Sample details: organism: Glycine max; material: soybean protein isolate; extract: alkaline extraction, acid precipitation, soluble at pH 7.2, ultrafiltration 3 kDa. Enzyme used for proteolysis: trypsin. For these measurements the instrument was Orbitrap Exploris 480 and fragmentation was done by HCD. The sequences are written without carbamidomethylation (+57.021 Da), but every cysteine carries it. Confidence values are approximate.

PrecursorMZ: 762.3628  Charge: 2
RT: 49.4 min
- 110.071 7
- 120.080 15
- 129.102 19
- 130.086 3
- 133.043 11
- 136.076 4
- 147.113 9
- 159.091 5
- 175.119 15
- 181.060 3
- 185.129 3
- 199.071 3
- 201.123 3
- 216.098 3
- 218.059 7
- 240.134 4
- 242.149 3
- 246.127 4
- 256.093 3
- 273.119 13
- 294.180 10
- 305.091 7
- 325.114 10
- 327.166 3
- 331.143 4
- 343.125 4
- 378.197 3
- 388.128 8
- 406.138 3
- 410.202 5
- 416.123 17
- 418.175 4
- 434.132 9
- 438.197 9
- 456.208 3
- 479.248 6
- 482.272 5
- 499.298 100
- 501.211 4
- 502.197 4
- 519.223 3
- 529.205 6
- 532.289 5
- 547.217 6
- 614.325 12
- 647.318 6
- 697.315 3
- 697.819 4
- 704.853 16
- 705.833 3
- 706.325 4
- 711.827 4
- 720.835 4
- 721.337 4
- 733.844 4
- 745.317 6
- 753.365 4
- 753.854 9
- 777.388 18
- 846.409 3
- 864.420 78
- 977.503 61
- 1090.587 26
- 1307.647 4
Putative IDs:
- ESGCLLSYDPNLR | leaning
- ESGCILSYDPNLR | doubtful
The sequence fits with Ile and with Leu.
Measured neutral mass: 1522.711 Da
Interpreted peaks (first sequence):
175.119 y1 +R
499.298 y4 +PNL
614.325 y5 +D
777.388 y6 +Y
864.420 y7 +S
977.503 y8 +L
1090.587 y9 +L
1307.647 y11 +GC
434.132 b4
547.217 b5 +L
482.272 y4-NH3
846.409 y7-H2O
199.071 b2-H2O
256.093 b3-H2O
416.123 b4-H2O
529.205 b5-H2O
406.138 a4
519.223 a5
753.854 precursor-NH3²⁺
201.123 internal LS
218.059 internal GC
305.091 internal SGC
331.143 internal GCL
418.175 internal SGCL
133.043 imm C(cam)
136.076 imm Y